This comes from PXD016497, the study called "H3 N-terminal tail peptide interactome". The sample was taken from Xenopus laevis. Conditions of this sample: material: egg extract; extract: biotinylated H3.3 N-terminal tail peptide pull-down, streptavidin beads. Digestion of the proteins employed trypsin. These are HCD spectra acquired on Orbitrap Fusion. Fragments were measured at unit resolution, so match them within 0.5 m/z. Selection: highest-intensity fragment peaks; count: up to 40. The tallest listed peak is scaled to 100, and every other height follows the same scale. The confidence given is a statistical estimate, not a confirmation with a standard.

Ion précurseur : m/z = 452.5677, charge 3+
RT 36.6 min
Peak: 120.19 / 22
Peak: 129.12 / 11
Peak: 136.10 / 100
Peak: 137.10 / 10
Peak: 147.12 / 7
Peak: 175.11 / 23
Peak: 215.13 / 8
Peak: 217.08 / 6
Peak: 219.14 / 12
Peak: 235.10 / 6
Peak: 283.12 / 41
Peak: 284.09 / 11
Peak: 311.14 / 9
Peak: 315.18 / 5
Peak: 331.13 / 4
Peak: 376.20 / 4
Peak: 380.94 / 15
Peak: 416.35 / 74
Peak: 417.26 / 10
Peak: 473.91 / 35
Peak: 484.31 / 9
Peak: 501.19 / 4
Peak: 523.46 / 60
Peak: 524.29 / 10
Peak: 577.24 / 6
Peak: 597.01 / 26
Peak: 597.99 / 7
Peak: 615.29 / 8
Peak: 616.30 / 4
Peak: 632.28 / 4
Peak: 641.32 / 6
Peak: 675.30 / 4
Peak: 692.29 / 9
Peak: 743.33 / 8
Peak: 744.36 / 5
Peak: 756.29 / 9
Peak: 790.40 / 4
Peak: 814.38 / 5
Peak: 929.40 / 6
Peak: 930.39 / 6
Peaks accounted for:
m/z 175.11: y1 +R
m/z 331.13: y2 +R
m/z 501.19: y4 +AV
m/z 632.28: y5 +M
m/z 380.94: y7^2 +GA
m/z 416.35: y8^2 +A
m/z 473.91: y9^2 +D
m/z 523.46: y10^2 +V
m/z 597.01: y11^2 +F
m/z 311.14: b2 +YF
m/z 484.31: y4-NH3
m/z 615.29: y5-NH3
m/z 743.33: y7-NH3
m/z 814.38: y8-NH3
m/z 929.40: y9-NH3
m/z 283.12: a2
m/z 120.19: imm(F)
m/z 136.10: imm(Y)
m/z 616.30: y5-NH3 isotope
m/z 744.36: y7-NH3 isotope
Sequence: YFVDAGAMAVRR (secure)
Modifications: none
Formula: C60H94N18O16S
Calculated monoisotopic mass: 1354.6816 Da
Precursor error: -0.2 ppm
Share of listed intensity explained: 75%
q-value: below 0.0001
Neutral mass: 1354.681 Da